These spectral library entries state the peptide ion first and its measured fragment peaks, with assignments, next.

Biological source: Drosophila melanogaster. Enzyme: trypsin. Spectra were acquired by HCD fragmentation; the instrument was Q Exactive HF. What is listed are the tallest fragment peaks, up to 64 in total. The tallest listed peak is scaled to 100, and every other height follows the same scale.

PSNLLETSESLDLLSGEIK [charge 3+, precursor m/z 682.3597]
144.065 41
147.113 33 y1
168.067 15
169.135 17
171.114 12
173.129 15
175.119 16
186.076 55
197.130 20
201.124 35
204.087 77
215.140 20
218.310 16
226.119 29
228.136 15
243.134 15
260.197 18 y2
274.104 13 internal SGE
299.135 22 b3
303.462 17
303.503 16
316.150 13 internal SLD
347.228 12
366.142 29
382.209 15
384.226 15 a4
401.182 15
412.221 36 b4
419.189 15
446.263 27 y4
495.293 14
514.269 33
525.304 43 b5
532.280 40
533.294 85 y5
591.352 44
645.367 58
646.376 73 y6
654.347 34 b6
678.381 58
728.377 14
732.459 62
733.450 21
759.464 36 y7
777.456 60
778.438 26
831.523 13
841.480 34
874.495 100 y8
888.490 16
906.499 71
907.485 35
912.517 18
978.507 15
1001.628 17
1019.563 15
1026.577 46
1027.565 17
1040.495 15 b10-H2O
1058.510 14 b10
1074.605 31 y10
1120.503 12
1286.607 29 b12
1341.813 13
Probability: 0.99